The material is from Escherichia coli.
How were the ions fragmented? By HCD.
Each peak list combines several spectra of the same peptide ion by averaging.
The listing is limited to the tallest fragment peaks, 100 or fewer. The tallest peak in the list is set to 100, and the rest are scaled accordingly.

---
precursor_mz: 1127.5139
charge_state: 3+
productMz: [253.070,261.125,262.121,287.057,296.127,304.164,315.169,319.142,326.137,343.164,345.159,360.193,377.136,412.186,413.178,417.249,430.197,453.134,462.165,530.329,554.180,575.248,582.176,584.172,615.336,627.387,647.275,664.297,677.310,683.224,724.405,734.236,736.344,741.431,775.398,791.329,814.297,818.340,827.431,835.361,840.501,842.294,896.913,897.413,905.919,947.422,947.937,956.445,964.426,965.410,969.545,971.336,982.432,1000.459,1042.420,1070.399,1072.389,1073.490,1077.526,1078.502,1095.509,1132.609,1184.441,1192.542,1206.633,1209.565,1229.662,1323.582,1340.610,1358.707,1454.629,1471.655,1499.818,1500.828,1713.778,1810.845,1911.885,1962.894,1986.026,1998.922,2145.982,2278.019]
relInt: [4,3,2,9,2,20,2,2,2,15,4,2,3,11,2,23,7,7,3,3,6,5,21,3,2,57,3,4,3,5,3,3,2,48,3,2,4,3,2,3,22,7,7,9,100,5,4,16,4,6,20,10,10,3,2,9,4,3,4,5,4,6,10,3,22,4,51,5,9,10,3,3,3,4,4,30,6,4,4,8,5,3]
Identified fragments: 627.387 -> y5, 1229.662 -> y10, 741.431 -> y6, 417.249 -> y3, 840.501 -> y7, 304.164 -> y2, 969.545 -> y8, 343.164 -> b3, 412.186 -> b4-H2O, 982.432 -> b9, 1358.707 -> y11, 1340.610 -> b12, 430.197 -> b4, 1132.609 -> y9, 965.410 -> b9-NH3, 1323.582 -> b12-NH3, 1078.502 -> b10-NH3, 575.248 -> b5-H2O, 664.297 -> b6, 1209.565 -> b11, 964.426 -> b9-H2O, 1095.509 -> b10, 1192.542 -> b11-NH3, 835.361 -> b8, 647.275 -> b6-NH3, 724.405 -> y6-NH3, 818.340 -> b8-NH3, 261.125 -> internal PY, 530.329 -> y4, 615.336 -> y10++, 262.121 -> internal NF, 319.142 -> internal GNF, 326.137 -> b3-NH3, 315.169 -> a3
Assignment: NDLSYAGNFLNMM(ox)FSTPCEPYEVNPILER 0.75; NDLSYAGNFLNMMFSTP(ox)CEPYEVNPILER 0.25
Taxon: Escherichia coli